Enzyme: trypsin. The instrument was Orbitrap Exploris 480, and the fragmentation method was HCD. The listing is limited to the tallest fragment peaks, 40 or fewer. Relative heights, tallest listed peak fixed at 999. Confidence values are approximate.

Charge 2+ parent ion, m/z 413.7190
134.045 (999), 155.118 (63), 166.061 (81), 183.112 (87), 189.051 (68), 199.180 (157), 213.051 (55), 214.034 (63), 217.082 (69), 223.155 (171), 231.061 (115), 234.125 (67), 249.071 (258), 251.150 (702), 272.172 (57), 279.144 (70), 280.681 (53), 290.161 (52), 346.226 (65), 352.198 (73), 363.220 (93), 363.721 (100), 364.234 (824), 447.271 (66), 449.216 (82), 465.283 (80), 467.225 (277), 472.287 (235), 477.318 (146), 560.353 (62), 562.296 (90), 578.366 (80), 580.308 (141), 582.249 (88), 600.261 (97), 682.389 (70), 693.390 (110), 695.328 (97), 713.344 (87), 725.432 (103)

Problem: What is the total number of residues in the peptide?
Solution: It has 7 residues.

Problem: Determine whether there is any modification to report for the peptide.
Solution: Negative.

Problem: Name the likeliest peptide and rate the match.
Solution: IIHLTDD
Certainty: 0.99
Also possible: none

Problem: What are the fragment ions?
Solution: 134.05: y1, 199.18: a2, 217.08: internal TD, 223.16: internal IH-28, 231.06: y2-18, 249.07: y2, 251.15: internal IH, 280.68: b5-18^2, 346.23: b3-18, 352.20: internal HLT, 364.23: b3, 465.28: internal IHLT, 467.23: internal HLTD, 477.32: b4, 560.35: b5-18, 578.37: b5, 582.25: y5-18, 600.26: y5, 693.39: b6, 713.34: y6

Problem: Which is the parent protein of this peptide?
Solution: Thioredoxin 1 (trxA, P0AA27, Escherichia coli), residues 5 to 11.

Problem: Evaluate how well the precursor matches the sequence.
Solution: Error in ppm: +0.3 (calculated m/z 413.7189).

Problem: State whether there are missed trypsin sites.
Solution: There are none.